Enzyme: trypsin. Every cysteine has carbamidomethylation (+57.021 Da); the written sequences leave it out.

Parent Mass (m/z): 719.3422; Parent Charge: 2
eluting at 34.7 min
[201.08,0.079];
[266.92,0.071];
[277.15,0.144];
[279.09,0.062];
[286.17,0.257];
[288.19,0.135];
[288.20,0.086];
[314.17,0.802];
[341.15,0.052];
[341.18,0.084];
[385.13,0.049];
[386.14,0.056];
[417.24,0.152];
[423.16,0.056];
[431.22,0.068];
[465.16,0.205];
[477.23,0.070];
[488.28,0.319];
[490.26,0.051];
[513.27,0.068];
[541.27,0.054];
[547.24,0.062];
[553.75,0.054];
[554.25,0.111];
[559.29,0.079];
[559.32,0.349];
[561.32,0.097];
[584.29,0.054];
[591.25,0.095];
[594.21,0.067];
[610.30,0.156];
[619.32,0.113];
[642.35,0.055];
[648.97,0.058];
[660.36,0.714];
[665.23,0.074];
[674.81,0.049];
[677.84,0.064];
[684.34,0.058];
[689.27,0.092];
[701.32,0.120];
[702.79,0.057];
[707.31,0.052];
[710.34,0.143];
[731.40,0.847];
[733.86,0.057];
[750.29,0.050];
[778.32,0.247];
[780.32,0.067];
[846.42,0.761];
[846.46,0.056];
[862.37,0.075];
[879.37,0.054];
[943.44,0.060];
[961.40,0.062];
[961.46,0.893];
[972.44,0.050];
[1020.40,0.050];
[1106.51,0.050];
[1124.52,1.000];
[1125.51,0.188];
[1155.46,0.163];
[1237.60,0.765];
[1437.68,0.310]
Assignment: AEIYDDATAAEIR (firm)
Chemical formula: C61H96N16O24
Theoretical neutral mass: 1436.6783 Da
Mass error: -5.9 ppm
Bonds covered: 10 of 12
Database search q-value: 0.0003
Peptide ends: one end was not made by the enzyme
Stretches of unproven order: A1-E2, I12-R13
Matched peaks:
1124.52	y10
961.46	y9
731.40	y7
314.17	b3
1237.60	y11
846.42	y8
660.36	y6
559.32	y5
488.28	y4
1437.68	prec
286.17	a3
778.32	b7
465.16	internal-YDDA
610.30	y11-H2O++
417.24	y3
710.34	prec-H2O++
554.25	y10-NH3++
689.27	b6-H2O
288.20	y2
477.23	b4
943.44	y9-H2O
642.35	y6-H2O
553.75	y10-H2O++
879.37	b8
1106.51	y10-H2O
674.81	y12-H2O++